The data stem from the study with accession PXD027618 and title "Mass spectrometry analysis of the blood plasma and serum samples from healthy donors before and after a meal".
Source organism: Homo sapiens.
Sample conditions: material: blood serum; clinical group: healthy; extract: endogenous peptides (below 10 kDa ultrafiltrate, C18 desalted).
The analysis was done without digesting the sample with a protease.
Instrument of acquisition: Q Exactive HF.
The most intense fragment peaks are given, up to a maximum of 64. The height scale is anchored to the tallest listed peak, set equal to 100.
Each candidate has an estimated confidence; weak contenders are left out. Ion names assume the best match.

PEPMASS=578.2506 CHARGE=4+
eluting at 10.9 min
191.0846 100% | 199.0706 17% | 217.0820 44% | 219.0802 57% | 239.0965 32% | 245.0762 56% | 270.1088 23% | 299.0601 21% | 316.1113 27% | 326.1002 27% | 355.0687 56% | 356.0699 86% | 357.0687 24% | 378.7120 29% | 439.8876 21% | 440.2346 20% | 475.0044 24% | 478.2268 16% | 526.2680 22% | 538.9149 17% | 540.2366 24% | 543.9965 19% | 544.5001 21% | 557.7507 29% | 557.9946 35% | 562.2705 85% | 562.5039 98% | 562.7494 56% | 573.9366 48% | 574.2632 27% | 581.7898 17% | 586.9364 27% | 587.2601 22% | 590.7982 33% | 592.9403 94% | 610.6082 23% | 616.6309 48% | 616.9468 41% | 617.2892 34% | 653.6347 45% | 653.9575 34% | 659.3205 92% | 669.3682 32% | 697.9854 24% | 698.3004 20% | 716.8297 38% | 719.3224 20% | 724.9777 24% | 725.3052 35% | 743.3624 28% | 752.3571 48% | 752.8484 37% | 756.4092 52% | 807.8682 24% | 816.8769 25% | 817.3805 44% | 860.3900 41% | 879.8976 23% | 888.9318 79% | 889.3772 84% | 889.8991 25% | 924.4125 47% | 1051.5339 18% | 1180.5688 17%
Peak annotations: 440.2346: y4+, 669.3682: y6+, 756.4092: y7+, 378.7120: y7++, 1051.5339: y10+, 526.2680: y10++, 1180.5688: y11+, 590.7982: y11++, 659.3205: y12++, 439.8876: y12+++, 716.8297: y13++, 478.2268: y13+++, 752.3571: y14++, 816.8769: y15++, 860.3900: y16++, 573.9366: y16+++, 592.9403: y17+++, 924.4125: y18++, 697.9854: y20+++, 219.0802: b2+, 581.7898: y11-H2O++, 743.3624: y14-H2O++, 807.8682: y15-H2O++, 879.8976: y17-H2O++, 270.1088: b3-CH4SO+, 191.0846: a2+, 316.1113: int. ADE, 817.3805: y15++ M+1
Plausible peptides:
#1 M[Oxidation]ADEAGSEADHEGTHSTKRGHA, probability 99%
Chemical formula: C90H140N32O38S
Mass error: +0.3 ppm
Matched intensity: 43%
From protein: Fibrinogen alpha chain (FGA, P02671)
Residues: 603-624
Organism: Homo sapiens